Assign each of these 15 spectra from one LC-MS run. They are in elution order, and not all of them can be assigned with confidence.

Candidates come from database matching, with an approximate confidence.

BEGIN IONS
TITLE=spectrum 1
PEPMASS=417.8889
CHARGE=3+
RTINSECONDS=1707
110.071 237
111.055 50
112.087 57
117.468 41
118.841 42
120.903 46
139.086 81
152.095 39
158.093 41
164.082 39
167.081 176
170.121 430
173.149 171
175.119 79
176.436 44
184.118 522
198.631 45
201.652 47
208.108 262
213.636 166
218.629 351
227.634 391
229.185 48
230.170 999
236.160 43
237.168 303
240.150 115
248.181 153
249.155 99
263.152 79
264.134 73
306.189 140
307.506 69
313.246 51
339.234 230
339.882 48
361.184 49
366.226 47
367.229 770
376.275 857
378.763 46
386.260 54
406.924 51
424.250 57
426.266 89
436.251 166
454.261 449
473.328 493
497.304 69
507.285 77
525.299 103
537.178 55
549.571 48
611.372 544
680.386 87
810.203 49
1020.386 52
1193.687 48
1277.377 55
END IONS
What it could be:
#1 [+229.1629]-HSASS[+79.9663]PK[+229.1629]	0.75
#2 [+229.1629]-HSAS[+79.9663]SPK[+229.1629]	0.25
The fragments leave the site open.
Labelled peaks, taking the likeliest candidate:
  376.275 y1
  473.328 y2
  237.168 y2^2+
  367.229 b1
  184.118 b1^2+
  454.261 b2
  227.634 b2^2+
  525.299 b3
  263.152 b3^2+
  436.251 b2-H2O
  218.629 b2-H2O^2+
  507.285 b3-H2O
  339.234 a1
  426.266 a2
  497.304 a3
  110.071 H immonium
  230.170 cleaved tag

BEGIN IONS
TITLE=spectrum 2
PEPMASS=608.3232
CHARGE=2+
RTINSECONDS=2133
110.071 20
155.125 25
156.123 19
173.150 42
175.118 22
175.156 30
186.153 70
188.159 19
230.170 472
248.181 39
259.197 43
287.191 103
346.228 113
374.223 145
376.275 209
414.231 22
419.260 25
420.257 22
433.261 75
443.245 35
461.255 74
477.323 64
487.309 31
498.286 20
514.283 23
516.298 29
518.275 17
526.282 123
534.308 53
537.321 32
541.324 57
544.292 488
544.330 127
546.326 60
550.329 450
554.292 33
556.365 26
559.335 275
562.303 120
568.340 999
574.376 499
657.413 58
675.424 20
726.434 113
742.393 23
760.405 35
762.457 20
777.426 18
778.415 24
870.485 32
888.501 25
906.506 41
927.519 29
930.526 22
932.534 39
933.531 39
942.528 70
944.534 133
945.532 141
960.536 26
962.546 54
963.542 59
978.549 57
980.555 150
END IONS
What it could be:
#1 [+229.1629]-GSST[+79.9663]PTK[+229.1629]	0.95
Labelled peaks:
  376.275 y1
  477.323 y2
  574.376 y3
  287.191 b1
  374.223 b2
  461.255 b3
  556.365 y3-H2O
  657.413 y4-H3PO4
  443.245 b3-H2O
  544.292 b4-H3PO4
  742.393 b6-H3PO4
  259.197 a1
  346.228 a2
  433.261 a3
  559.335 precursor-H3PO4^2+
  230.170 cleaved tag

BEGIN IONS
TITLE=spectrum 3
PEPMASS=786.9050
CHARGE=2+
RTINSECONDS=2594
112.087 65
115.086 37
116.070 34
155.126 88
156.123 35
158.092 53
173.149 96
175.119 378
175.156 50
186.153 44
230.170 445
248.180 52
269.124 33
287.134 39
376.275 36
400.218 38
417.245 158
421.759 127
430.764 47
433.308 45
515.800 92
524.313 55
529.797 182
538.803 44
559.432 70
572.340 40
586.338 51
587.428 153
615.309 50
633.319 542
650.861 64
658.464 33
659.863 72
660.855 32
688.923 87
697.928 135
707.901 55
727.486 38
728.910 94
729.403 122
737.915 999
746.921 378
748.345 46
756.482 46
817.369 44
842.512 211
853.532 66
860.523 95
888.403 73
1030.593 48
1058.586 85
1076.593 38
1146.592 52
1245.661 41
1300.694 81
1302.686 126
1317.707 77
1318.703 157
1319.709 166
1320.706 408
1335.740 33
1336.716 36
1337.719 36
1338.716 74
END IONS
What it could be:
#1 [+229.1629]-K[+229.1629]AS[+79.9663]DSELER	0.99
Labelled peaks:
  175.119 y1
  417.245 y3
  633.319 y5
  748.345 y6
  587.428 b1
  658.464 b2
  158.092 y1-NH3
  287.134 y2-NH3
  400.218 y3-NH3
  615.309 y5-H2O
  817.369 y7-H3PO4
  888.403 y8-H3PO4
  727.486 b3-H3PO4
  842.512 b4-H3PO4
  421.759 b4-H3PO4^2+
  1058.586 b6-H3PO4
  529.797 b6-H3PO4^2+
  586.338 b7-H3PO4^2+
  650.861 b8-H3PO4^2+
  559.432 a1
  737.915 precursor-H3PO4^2+
  112.087 R-NH3 immonium
  230.170 cleaved tag

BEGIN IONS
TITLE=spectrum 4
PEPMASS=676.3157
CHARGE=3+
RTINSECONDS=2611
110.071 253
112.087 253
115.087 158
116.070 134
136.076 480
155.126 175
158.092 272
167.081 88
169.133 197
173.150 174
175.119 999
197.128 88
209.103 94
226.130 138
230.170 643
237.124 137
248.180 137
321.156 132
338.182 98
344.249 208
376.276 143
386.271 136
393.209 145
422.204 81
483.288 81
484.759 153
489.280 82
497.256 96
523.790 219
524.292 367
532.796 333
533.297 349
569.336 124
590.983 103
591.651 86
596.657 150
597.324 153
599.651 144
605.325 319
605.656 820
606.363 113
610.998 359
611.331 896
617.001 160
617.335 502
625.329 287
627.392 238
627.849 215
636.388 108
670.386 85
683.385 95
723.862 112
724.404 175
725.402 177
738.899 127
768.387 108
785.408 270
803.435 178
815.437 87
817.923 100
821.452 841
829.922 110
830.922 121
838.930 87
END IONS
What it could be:
#1 [+229.1629]-RNS[+79.9663]TDS[+79.9663]RPVSVTYR	0.50
#2 [+229.1629]-RNST[+79.9663]DS[+79.9663]RPVSVTYR	0.50
The fragments leave the site open.
Labelled peaks, taking the likeliest candidate:
  175.119 y1
  338.182 y2
  625.329 y5
  724.404 y6
  821.452 y7
  489.280 y8^2+
  386.271 b1
  158.092 y1-NH3
  321.156 y2-NH3
  422.204 y3-NH3
  803.435 y7-H2O
  523.790 y9-H3PO4^2+
  483.288 b2-NH3
  569.336 b3-H3PO4
  670.386 b4-H3PO4
  785.408 b5-H3PO4
  393.209 b5-H3PO4^2+
  112.087 R-NH3 immonium
  136.076 Y immonium
  230.170 cleaved tag

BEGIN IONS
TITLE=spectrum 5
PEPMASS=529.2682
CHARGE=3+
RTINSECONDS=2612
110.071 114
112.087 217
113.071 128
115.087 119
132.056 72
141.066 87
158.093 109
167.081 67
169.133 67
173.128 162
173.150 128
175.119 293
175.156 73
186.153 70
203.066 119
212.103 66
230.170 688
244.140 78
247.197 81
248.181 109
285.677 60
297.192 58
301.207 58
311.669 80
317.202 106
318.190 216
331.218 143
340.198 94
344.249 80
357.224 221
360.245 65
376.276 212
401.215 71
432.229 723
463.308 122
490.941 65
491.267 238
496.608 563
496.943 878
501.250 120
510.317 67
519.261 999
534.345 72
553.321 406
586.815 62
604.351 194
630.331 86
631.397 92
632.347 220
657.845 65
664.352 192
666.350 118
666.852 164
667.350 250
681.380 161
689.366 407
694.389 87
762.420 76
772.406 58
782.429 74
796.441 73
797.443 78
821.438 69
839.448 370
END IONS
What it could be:
#1 [+229.1629]-SDSLGTQGRLS[+79.9663]R	0.99
Labelled peaks:
  175.119 y1
  317.202 b1
  432.229 b2
  519.261 b3
  632.347 b4
  689.366 b5
  158.093 y1-NH3
  244.140 y2-H3PO4
  357.224 y3-H3PO4
  285.677 y5-H3PO4^2+
  501.250 b3-H2O
  772.406 b6-H2O
  491.267 a3
  604.351 a4
  496.608 precursor-H3PO4^3+
  112.087 R-NH3 immonium
  230.170 cleaved tag
  496.943 precursor-H3PO4^3+ isotope

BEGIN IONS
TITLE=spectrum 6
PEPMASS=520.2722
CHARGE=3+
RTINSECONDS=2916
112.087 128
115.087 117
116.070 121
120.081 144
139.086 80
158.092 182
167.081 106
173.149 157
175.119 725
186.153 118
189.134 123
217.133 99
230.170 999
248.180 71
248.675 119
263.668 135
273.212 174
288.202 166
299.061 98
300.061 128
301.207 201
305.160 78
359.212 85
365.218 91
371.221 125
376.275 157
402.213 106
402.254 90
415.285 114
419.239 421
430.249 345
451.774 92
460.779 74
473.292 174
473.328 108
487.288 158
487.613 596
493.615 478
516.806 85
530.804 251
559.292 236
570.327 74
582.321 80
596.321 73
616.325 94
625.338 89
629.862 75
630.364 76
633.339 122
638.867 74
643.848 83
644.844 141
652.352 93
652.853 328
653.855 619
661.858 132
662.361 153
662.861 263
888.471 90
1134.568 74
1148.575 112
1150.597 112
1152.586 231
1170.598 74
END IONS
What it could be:
#1 [+229.1629]-AEEGK[+229.1629]S[+79.9663]PFR	0.99
Labelled peaks:
  175.119 y1
  419.239 y3
  301.207 b1
  430.249 b2
  559.292 b3
  487.288 b5^2+
  158.092 y1-NH3
  305.160 y2-NH3
  402.213 y3-NH3
  451.774 y6-H3PO4^2+
  570.327 b7-H3PO4^2+
  273.212 a1
  402.254 a2
  487.613 precursor-H3PO4^3+
  112.087 R-NH3 immonium
  120.081 F immonium
  230.170 cleaved tag

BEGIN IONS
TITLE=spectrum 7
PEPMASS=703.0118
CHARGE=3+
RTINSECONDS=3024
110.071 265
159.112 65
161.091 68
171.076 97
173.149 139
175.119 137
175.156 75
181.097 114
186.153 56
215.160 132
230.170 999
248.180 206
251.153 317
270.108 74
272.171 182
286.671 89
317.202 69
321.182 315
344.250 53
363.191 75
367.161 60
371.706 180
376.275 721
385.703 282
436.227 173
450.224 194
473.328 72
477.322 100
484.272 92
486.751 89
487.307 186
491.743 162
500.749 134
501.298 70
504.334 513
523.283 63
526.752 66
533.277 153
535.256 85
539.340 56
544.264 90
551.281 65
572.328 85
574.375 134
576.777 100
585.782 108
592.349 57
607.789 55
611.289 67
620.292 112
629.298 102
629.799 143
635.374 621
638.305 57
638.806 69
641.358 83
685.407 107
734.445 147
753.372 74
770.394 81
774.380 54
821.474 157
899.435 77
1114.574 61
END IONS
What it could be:
#1 [+229.1629]-RDAS[+79.9663]EETSTSVMQK[+229.1629]	0.99
Labelled peaks:
  376.275 y1
  504.334 y2
  635.374 y3
  734.445 y4
  821.474 y5
  501.298 b2
  251.153 b2^2+
  286.671 b3^2+
  487.307 y2-NH3
  484.272 b2-NH3
  641.358 b4-H3PO4
  321.182 b4-H3PO4^2+
  770.394 b5-H3PO4
  385.703 b5-H3PO4^2+
  899.435 b6-H3PO4
  450.224 b6-H3PO4^2+
  500.749 b7-H3PO4^2+
  544.264 b8-H3PO4^2+
  638.305 b10-H3PO4^2+
  230.170 cleaved tag
  638.806 b10-H3PO4^2+ isotope

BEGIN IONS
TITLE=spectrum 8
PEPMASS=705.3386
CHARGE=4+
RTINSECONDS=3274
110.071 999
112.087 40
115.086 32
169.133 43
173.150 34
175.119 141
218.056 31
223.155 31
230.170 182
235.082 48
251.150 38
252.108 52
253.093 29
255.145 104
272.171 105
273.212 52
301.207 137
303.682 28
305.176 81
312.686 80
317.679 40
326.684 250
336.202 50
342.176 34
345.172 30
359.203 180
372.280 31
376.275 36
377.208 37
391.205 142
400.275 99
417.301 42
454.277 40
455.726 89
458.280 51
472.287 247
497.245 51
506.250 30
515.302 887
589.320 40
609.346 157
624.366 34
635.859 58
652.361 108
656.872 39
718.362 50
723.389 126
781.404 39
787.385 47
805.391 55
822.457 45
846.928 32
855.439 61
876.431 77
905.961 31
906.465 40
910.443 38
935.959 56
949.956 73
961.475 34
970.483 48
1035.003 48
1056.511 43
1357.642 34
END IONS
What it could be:
#1 [+229.1629]-AVDHEETPVRYSS[+79.9663]SEVNHLSPR	0.30
#2 [+229.1629]-AVDHEETPVRYS[+79.9663]SSEVNHLSPR	0.30
#3 [+229.1629]-AVDHEETPVRYSSS[+79.9663]EVNHLSPR	0.25
#4 [+229.1629]-AVDHEET[+79.9663]PVRYSSSEVNHLSPR	0.05
The fragments leave the site open.
Labelled peaks, taking the likeliest candidate:
  175.119 y1
  272.171 y2
  359.203 y3
  472.287 y4
  609.346 y5
  305.176 y5^2+
  723.389 y6
  822.457 y7
  301.207 b1
  400.275 b2
  515.302 b3
  652.361 b4
  326.684 b4^2+
  781.404 b5
  391.205 b5^2+
  910.443 b6
  455.726 b6^2+
  506.250 b7^2+
  255.145 y2-NH3
  342.176 y3-NH3
  454.277 y4-H2O
  1357.642 y12-H3PO4
  855.439 y15-H3PO4^2+
  905.961 y16-H3PO4^2+
  970.483 y17-H3PO4^2+
  1035.003 y18-H3PO4^2+
  317.679 b4-H2O^2+
  497.245 b7-H2O^2+
  949.956 b15-H3PO4^2+
  1056.511 b17-H3PO4^2+
  273.212 a1
  372.280 a2
  624.366 a4
  223.155 internal-HL-CO
  251.150 internal-HL
  252.108 internal-NH
  253.093 internal-DH
  110.071 H immonium
  112.087 R-NH3 immonium
  230.170 cleaved tag
  906.465 y16-H3PO4^2+ isotope

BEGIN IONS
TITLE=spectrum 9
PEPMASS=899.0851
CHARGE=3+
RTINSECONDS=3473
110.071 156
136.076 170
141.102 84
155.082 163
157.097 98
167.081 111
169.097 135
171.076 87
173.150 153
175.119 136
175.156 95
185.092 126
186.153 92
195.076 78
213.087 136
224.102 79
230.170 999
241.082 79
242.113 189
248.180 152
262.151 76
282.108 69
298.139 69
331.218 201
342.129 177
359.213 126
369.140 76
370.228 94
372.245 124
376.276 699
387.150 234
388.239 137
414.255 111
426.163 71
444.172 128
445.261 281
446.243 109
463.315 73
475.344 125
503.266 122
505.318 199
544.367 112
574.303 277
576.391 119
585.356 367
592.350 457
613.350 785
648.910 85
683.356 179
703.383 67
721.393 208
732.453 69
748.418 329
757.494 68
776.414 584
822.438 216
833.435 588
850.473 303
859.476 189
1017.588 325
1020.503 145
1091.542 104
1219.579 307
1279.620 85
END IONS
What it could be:
#1 [+229.1629]-TGGPAYGPSSDVSTAS[+79.9663]ETESEK[+229.1629]	0.95
Labelled peaks:
  376.276 y1
  505.318 y2
  592.350 y3
  721.393 y4
  822.438 y5
  331.218 b1
  388.239 b2
  445.261 b3
  613.350 b5
  776.414 b6
  833.435 b7
  1219.579 b11
  703.383 y4-H2O
  1020.503 y7-H3PO4
  1091.542 y8-H3PO4
  1279.620 y10-H3PO4
  370.228 b2-H2O
  585.356 a5
  748.418 a6
  141.102 internal-PA-CO
  155.082 internal-GP
  157.097 internal-PS-CO
  167.081 internal-PS-H2O
  169.097 internal-PA
  185.092 internal-PS
  224.102 internal-GPS-H2O
  242.113 internal-GPS
  387.150 internal-PSSD
  136.076 Y immonium
  230.170 cleaved tag

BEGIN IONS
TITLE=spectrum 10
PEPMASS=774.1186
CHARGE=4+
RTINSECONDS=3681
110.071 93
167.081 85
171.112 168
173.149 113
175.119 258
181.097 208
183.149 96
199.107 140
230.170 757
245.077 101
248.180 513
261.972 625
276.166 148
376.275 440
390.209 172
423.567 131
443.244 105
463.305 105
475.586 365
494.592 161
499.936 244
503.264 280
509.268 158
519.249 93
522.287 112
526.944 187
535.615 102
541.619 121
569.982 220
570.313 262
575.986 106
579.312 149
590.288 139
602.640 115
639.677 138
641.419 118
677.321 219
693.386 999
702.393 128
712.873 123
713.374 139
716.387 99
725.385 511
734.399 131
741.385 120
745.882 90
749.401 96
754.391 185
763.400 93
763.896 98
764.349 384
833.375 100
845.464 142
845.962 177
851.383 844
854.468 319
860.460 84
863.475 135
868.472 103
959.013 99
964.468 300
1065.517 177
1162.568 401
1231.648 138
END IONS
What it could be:
#1 [+229.1629]-LREQGTESRSS[+79.9663]T[+79.9663]PLPTISSSAENTR	0.25
#2 [+229.1629]-LREQGTESRS[+79.9663]ST[+79.9663]PLPTISSSAENTR	0.20
#3 [+229.1629]-LREQGTES[+79.9663]RSST[+79.9663]PLPTISSSAENTR	0.20
#4 [+229.1629]-LREQGTESRS[+79.9663]S[+79.9663]TPLPTISSSAENTR	0.05
The fragments leave the site open.
Labelled peaks, taking the likeliest candidate:
  175.119 y1
  276.166 y2
  390.209 y3
  519.249 y4
  590.288 y5
  677.321 y6
  764.349 y7
  851.383 y8
  964.468 y9
  1065.517 y10
  1162.568 y11
  522.287 b7^2+
  833.375 y8-H2O
  230.170 cleaved tag

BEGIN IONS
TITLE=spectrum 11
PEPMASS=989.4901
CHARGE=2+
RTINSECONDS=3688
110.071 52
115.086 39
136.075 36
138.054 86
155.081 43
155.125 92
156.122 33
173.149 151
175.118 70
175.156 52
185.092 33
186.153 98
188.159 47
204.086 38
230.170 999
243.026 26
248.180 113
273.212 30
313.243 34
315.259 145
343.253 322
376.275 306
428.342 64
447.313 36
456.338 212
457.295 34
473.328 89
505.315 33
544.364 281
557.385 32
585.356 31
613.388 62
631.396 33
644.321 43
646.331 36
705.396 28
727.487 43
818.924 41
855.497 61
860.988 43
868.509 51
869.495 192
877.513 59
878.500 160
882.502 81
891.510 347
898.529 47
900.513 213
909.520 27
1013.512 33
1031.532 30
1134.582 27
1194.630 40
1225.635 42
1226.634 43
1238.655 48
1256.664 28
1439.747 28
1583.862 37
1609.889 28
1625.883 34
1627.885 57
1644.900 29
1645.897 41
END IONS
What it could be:
#1 [+229.1629]-LITS[+79.9663]EEERS[+79.9663]PAK[+229.1629]	0.95
Labelled peaks:
  376.275 y1
  447.313 y2
  544.364 y3
  343.253 b1
  456.338 b2
  557.385 b3
  613.388 y4-H3PO4
  898.529 y6-H3PO4
  315.259 a1
  428.342 a2
  230.170 cleaved tag

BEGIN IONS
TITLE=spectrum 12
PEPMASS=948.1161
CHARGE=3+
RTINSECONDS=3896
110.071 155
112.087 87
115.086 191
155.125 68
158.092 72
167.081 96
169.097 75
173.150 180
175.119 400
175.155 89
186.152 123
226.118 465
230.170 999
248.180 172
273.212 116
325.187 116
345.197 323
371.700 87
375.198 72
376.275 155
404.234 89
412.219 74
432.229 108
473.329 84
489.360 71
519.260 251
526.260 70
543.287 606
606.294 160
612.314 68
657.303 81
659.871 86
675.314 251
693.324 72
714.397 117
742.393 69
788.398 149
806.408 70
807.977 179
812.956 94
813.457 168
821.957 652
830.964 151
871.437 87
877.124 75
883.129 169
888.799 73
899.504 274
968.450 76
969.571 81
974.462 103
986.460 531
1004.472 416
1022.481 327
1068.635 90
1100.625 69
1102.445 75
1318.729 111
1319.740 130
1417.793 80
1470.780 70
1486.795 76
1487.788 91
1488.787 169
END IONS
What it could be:
#1 [+229.1629]-DSSSSLT[+79.9663]DPQVSYVK[+229.1629]S[+79.9663]PAAER	0.98
Labelled peaks:
  175.119 y1
  375.198 y3
  543.287 y5
  345.197 b1
  432.229 b2
  519.260 b3
  606.294 b4
  693.324 b5
  806.408 b6
  1102.445 b8
  158.092 y1-NH3
  526.260 y5-NH3
  612.314 y6-H3PO4
  969.571 y7-H3PO4
  1068.635 y8-H3PO4
  1318.729 y10-H3PO4
  659.871 y10-H3PO4^2+
  1417.793 y11-H3PO4
  821.957 y13-H3PO4^2+
  675.314 b5-H2O
  788.398 b6-H2O
  1004.472 b8-H3PO4
  404.234 a2
  325.187 internal-PQV
  412.219 internal-PQVS
  112.087 R-NH3 immonium
  230.170 cleaved tag
  1319.740 y10-H3PO4 isotope

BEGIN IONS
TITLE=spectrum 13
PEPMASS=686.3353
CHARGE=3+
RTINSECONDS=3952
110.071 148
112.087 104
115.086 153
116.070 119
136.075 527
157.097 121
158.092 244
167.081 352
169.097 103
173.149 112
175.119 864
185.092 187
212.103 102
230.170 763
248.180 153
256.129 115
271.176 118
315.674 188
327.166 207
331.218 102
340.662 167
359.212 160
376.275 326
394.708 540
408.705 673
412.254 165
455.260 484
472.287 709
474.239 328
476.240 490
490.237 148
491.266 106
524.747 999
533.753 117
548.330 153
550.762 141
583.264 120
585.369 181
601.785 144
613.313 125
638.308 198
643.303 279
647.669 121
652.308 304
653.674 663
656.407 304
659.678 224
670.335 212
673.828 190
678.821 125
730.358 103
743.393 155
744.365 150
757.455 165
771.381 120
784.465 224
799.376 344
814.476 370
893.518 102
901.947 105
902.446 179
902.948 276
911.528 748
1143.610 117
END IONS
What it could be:
#1 [+229.1629]-EDRGEYS[+79.9663]PGTALPSLR	0.99
Labelled peaks:
  175.119 y1
  472.287 y4
  585.369 y5
  656.407 y6
  757.455 y7
  814.476 y8
  911.528 y9
  359.212 b1
  474.239 b2
  315.674 b3^2+
  408.705 b5^2+
  490.237 b6^2+
  158.092 y1-NH3
  271.176 y2-NH3
  455.260 y4-NH3
  893.518 y9-H2O
  1143.610 y11-H3PO4
  743.393 y14-H3PO4^2+
  613.313 b3-NH3
  670.335 b4-NH3
  799.376 b5-NH3
  524.747 b7-H3PO4^2+
  601.785 b9-H3PO4^2+
  652.308 b10-H3PO4^2+
  744.365 b12-H3PO4^2+
  331.218 a1
  653.674 precursor-H3PO4^3+
  157.097 internal-PS-CO
  167.081 internal-PS-H2O
  185.092 internal-PS
  256.129 internal-PGT
  327.166 internal-PGTA
  112.087 R-NH3 immonium
  136.075 Y immonium
  230.170 cleaved tag

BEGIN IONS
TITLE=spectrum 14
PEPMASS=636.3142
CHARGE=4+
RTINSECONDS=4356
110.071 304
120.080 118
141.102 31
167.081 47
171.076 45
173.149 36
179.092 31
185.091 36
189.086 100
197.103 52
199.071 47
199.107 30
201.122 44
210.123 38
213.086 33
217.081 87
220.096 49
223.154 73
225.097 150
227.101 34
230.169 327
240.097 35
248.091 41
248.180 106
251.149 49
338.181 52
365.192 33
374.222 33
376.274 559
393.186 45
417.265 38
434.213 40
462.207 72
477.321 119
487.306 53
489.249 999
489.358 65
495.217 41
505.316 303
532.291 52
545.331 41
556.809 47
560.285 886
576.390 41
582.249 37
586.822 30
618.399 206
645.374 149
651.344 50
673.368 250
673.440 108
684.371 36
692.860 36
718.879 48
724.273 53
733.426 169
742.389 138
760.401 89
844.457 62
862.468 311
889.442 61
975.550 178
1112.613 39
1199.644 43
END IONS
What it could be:
#1 [+229.1629]-GSDALSETSS[+79.9663]VSHIEDLEK[+229.1629]	0.65
#2 [+229.1629]-GSDALSETS[+79.9663]SVSHIEDLEK[+229.1629]	0.15
#3 [+229.1629]-GSDALSET[+79.9663]SSVSHIEDLEK[+229.1629]	0.10
The fragments leave the site open.
Labelled peaks, taking the likeliest candidate:
  376.274 y1
  505.316 y2
  618.399 y3
  733.426 y4
  862.468 y5
  975.550 y6
  1112.613 y7
  556.809 y7^2+
  1199.644 y8
  374.222 b2
  489.249 b3
  560.285 b4
  673.368 b5
  760.401 b6
  889.442 b7
  487.306 y2-H2O
  844.457 y5-H2O
  684.371 y10-H3PO4^2+
  742.389 b6-H2O
  532.291 a4
  645.374 a5
  171.076 internal-TS-H2O
  189.086 internal-TS
  197.103 internal-SH-CO
  199.071 internal-SE-H2O
  201.122 internal-LS
  217.081 internal-SE
  223.154 internal-HI-CO
  225.097 internal-SH
  251.149 internal-HI
  338.181 internal-SHI
  495.217 internal-HIED
  110.071 H immonium
  230.169 cleaved tag

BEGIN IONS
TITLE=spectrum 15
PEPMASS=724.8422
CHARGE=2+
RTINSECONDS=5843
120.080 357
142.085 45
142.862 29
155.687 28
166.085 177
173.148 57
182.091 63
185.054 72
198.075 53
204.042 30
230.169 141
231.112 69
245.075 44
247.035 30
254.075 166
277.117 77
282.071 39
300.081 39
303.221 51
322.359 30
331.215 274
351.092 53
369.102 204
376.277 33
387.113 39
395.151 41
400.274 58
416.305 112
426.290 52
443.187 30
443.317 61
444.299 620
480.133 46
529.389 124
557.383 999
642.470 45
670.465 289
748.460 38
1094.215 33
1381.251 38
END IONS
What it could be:
#1 [+229.1629]-TLLLSS[+79.9663]DDEF	0.55
#2 [+229.1629]-TLLLS[+79.9663]SDDEF	0.40
The fragments leave the site open.
Labelled peaks, taking the likeliest candidate:
  166.085 y1
  331.215 b1
  444.299 b2
  557.383 b3
  670.465 b4
  277.117 y2-H2O
  426.290 b2-H2O
  303.221 a1
  416.305 a2
  529.389 a3
  642.470 a4
  245.075 internal-DE
  120.080 F immonium
  230.169 cleaved tag

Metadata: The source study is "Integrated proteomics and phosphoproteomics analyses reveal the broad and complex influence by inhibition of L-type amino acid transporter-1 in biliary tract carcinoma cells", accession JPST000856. Sampled organism(s): Homo sapiens. Experimental condition: strain: HuCCT1; material: biliary tract cancer cells; extract: IMAC phosphopeptide enrichment. Cleavage enzyme: trypsin. Data acquired on Q Exactive.